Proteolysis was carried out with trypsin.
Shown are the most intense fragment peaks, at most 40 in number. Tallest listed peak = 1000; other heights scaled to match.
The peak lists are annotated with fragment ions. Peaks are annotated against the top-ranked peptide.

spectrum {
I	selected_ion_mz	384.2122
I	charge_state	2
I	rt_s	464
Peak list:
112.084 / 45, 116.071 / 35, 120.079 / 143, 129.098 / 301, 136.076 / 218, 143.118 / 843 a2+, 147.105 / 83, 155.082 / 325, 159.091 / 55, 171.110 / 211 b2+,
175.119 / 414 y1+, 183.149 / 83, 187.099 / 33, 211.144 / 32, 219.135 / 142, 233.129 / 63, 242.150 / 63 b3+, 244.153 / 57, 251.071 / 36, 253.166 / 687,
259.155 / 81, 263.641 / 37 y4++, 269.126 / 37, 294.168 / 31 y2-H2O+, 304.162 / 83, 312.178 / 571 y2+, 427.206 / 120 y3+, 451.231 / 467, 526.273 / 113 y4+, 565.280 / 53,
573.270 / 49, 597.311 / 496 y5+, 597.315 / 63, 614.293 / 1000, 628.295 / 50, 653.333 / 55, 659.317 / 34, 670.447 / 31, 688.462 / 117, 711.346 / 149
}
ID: GIAVDHR - very high, 98%
Molecular formula: C32H54N12O10
Theoretical neutral mass: 766.4086 Da
Cleavages seen: 5 of 6
Order not fixed by the main ion series: G1-I2